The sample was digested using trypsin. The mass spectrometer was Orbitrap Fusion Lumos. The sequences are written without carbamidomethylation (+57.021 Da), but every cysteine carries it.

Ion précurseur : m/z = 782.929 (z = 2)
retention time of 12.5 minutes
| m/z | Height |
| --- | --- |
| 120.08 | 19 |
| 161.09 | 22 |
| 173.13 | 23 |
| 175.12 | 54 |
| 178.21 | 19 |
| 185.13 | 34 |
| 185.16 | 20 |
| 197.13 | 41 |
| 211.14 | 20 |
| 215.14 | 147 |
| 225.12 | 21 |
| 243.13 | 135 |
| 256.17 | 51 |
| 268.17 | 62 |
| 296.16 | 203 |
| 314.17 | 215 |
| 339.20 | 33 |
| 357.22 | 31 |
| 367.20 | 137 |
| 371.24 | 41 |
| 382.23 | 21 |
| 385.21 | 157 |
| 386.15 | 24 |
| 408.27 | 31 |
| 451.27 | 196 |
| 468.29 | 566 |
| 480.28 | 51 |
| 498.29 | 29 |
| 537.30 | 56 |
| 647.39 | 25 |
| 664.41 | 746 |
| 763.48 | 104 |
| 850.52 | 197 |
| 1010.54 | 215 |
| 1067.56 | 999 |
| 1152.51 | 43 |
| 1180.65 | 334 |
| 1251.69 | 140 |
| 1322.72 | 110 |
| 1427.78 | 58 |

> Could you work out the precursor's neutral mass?
1563.843 Da, found by subtracting 1.00728 from the m/z and multiplying the difference by 2.

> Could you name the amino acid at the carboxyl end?
Arginine [R].

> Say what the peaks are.
ion	m/z
y1	175.12
y3	371.24
y4	468.29
y6	664.41
y7	763.48
y8	850.52
y9	1010.54
y10	1067.56
y11	1180.65
y12	1251.69
y13	1322.72
b2	243.13
b3	314.17
b4	385.21
b5	498.29
y4-NH3	451.27
y6-NH3	647.39
b2-H2O	225.12
b3-H2O	296.16
b4-H2O	367.20
b5-H2O	480.28
b6-H2O	537.30
a2	215.14
a4	357.22
internal LA	185.13
internal VP	197.13
internal LAA	256.17

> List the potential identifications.
- ELAALGCSVPVPPVR (confidence 99%)